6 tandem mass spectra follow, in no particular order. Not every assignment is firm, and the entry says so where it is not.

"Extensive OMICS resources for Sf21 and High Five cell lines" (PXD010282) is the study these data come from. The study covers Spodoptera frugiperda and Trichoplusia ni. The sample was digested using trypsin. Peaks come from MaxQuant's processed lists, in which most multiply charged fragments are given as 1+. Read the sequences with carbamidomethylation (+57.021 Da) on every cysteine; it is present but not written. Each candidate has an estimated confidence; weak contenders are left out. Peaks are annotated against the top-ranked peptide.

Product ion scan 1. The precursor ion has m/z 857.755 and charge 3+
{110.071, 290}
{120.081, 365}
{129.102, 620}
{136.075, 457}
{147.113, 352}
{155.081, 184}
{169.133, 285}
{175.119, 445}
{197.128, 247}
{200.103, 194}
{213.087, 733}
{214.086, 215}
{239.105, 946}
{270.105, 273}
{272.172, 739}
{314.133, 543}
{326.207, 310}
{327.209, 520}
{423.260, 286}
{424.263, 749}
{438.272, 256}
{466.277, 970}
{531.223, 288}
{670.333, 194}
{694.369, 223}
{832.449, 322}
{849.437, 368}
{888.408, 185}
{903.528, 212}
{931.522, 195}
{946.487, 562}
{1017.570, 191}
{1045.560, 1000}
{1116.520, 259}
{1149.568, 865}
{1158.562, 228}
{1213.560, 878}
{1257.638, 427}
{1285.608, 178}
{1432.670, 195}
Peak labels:
y1 +R	175.119
y2 +P	272.172
y4 +PP	466.277
y6 +GM[+15.9949]	670.333
y7 +W[+31.9898]	888.408
y9 +DL	1116.520
y10 +P	1213.560
b2 +VP	197.128
b8	832.449
b9 +V	931.522
b10 +N	1045.560
b12 +PD	1257.638
y10-CH4SO	1149.568
a2	169.133
a9	903.528
a10	1017.570
internal PDT	314.133
Leading candidate: VPPRPMPGVNPDTPDLW[+31.9898]GM[+15.9949]PPPR, 90%
Theoretical neutral mass: 2570.2410 Da

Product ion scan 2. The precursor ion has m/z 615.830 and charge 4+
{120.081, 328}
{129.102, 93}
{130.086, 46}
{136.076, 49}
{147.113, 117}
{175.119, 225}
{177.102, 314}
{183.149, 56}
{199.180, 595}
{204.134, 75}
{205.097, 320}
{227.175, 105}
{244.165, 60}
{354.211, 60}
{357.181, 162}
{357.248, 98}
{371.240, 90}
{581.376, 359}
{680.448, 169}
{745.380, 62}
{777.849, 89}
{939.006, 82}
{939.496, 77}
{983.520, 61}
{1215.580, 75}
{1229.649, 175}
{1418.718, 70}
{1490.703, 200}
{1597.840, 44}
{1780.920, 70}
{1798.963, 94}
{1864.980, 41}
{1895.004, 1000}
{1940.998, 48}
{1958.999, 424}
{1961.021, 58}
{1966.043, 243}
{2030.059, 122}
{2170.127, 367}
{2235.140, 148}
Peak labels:
y1 +R	175.119
y3 +PV	371.240
y5 +PI	581.376
y6 +V	680.448
y17	1958.999
y18 +A	2030.059
b2 +II	227.175
y3-NH3	354.211
y14-CH4SO	1597.840
y17-CH4SO	1895.004
y17-H2O	1940.998
y18-CH4SO	1966.043
y20-CH4SO	2170.127
a2	199.180
internal GF-CO	177.102
internal GF	205.097
imm(F)	120.081
Leading candidate: IIGFAPSLLQVVM[+15.9949]QNDVPIPVR with a calcium ion in place of two protons (+37.947 Da); the site is not settled, 40%

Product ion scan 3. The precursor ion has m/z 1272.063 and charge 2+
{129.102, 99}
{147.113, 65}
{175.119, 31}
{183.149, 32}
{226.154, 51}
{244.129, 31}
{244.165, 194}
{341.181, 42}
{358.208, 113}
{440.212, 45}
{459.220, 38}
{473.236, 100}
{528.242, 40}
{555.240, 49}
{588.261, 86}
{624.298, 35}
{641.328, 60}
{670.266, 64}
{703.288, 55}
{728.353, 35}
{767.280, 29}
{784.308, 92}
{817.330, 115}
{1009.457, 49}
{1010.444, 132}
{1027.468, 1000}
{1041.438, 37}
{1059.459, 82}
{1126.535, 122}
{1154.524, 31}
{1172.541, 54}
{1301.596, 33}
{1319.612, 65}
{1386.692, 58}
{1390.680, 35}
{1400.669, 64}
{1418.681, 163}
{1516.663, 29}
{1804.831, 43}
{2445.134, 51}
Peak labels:
y1 +K	147.113
y2 +P	244.165
y3 +N	358.208
y4 +D	473.236
y5 +D	588.261
y6 +D	703.288
y7 +N	817.330
y9 +PI	1027.468
y10 +V	1126.535
y12 +IF	1386.692
y16	1804.831
b2 +KD	244.129
b4 +TN	459.220
b13	1516.663
y1-H2O	129.102
y2-H2O	226.154
y3-NH3	341.181
y9-H2O	1009.457
y9-NH3	1010.444
b5-H3PO4	528.242
b6-H3PO4	641.328
b7-H3PO4	728.353
b10-H3PO4	1059.459
b11-H3PO4	1172.541
b12-H3PO4	1319.612
b13-H3PO4	1418.681
internal PIND	440.212
internal PINDD	555.240
internal PINDDD	670.266
Leading candidate: KDTNS[+79.9663]LSSEDIFVPINDDDNPK, 90%
Theoretical neutral mass: 2542.1112 Da

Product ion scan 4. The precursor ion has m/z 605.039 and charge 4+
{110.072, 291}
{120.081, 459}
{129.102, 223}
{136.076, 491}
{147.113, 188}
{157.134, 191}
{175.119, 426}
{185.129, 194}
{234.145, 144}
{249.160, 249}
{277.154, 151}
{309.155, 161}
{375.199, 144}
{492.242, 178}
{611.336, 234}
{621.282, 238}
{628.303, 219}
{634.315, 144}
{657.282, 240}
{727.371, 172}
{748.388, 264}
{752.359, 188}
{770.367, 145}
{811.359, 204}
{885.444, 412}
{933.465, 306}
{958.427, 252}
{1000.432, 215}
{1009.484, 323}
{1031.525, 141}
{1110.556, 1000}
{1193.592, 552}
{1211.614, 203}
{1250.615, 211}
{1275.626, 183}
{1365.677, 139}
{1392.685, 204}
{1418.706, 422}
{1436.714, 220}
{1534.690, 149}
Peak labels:
y1 +R	175.119
y3 +AE	375.199
y6 +HHV	748.388
y7 +H	885.444
y9 +PQ	1110.556
y13	1534.690
b7	657.282
b8 +L	770.367
y10-H3PO4	1193.592
y12-H3PO4	1365.677
y13-H3PO4	1436.714
b8-H2O	752.359
internal AL-CO	157.134
internal AL	185.129
imm(H)	110.072
Leading candidate: QDEAAAALLAATT[+79.9663]PQHHHVAER, 75%; or QDEAAAALLAAT[+79.9663]TPQHHHVAER, 20%
The peaks do not settle the modification site.

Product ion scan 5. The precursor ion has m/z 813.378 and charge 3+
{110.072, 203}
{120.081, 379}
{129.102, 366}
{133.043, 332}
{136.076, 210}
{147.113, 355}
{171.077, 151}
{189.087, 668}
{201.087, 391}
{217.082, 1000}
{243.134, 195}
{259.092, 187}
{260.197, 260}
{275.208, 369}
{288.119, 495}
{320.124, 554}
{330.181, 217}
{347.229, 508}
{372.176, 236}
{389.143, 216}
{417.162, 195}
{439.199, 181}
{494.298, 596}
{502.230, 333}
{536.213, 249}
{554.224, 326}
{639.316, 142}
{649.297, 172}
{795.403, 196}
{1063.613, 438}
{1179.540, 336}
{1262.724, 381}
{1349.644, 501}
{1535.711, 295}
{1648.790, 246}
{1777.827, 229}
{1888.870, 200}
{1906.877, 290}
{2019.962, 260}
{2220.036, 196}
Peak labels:
y1 +K	147.113
y2 +K	275.208
y9	1179.540
y11 +GL	1349.644
y13 +AD	1535.711
y14 +I	1648.790
y15 +E	1777.827
y16 +E	1906.877
y17 +L	2019.962
y19 +AE	2220.036
b2 +SE	217.082
b3 +A	288.119
b4 +E	417.162
y1-H2O	129.102
y5-NH3	639.316
y16-H2O	1888.870
a2	189.087
internal EA	201.087
internal EL	243.134
internal EE	259.092
internal ELE	372.176
imm(H)	110.072
Leading candidate: SEAELEEIADGLHEQEHEDKK at M+2, 99%
Theoretical neutral mass: 2435.1088 Da

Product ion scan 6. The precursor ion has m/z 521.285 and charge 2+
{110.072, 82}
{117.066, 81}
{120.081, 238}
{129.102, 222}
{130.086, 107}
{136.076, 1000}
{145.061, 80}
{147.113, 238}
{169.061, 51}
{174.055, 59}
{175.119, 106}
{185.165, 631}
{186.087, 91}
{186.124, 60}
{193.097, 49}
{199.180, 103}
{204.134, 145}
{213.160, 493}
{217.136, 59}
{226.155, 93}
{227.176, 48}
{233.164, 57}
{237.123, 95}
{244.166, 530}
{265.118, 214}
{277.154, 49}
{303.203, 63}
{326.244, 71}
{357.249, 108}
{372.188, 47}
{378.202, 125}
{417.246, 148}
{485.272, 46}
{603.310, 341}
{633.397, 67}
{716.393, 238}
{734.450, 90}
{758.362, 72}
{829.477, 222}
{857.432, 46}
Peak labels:
y1 +K	147.113
y2 +P	244.166
y3 +L	357.249
y5 +YI	633.397
y6 +T	734.450
b2 +SG	145.061
y1-H2O	129.102
y1-NH3	130.086
y2-H2O	226.155
a2	117.066
internal TYI	378.202
imm(Y)	136.076
Leading candidate: SGYTYILPK, 99%
Theoretical neutral mass: 1040.5542 Da
Cleavage: one end was not made by the enzyme